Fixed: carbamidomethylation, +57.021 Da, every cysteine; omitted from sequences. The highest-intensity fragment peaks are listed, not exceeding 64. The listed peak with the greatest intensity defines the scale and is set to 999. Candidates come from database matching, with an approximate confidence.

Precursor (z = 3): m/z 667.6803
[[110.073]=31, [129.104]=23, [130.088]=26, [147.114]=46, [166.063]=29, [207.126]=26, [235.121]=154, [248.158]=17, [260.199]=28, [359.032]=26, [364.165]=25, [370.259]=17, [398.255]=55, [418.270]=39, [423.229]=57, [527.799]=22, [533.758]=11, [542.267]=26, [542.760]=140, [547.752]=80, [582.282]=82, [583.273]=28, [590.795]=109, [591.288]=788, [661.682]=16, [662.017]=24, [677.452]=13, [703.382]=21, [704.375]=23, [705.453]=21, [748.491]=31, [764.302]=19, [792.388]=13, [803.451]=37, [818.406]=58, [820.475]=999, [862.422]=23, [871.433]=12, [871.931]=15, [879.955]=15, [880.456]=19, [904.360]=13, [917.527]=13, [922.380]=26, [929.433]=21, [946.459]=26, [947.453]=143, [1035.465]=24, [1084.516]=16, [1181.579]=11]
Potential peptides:
1. RQIPPLDPHEN(+0.98)GNNGTIK - likely
2. RQIPPLDPHENGNN(+0.98)GTIK - long shot
Localization is not certain.
Ions assigned (first sequence):
- 110.073: H immonium
- 129.104: y1-H2O
- 130.088: y1-NH3
- 147.114: y1
- 207.126: internal PH-CO
- 235.121: internal PH
- 248.158: b4(2+)
- 260.199: y2
- 364.165: internal PHE
- 370.259: a3
- 398.255: b3
- 418.270: y4
- 423.229: internal PPLD
- 527.799: b9(2+)
- 533.758: y10-H2O(2+)
- 542.760: y10(2+)
- 582.282: y11-H2O(2+)
- 591.288: y11(2+)
- 661.682: p-H2O(3+)
- 662.017: p-H2O(3+) isotope
- 677.452: a6
- 703.382: y7
- 705.453: b6
- 792.388: b14(2+)
- 803.451: b7-NH3
- 818.406: y8
- 820.475: b7
- 862.422: b16-H2O(2+)
- 871.433: b16(2+)
- 871.931: b16(2+) isotope
- 917.527: b8
- 929.433: y9-H2O
- 947.453: y9
- 1084.516: y10

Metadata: Taxon: Homo sapiens. Fragmentation mode: HCD.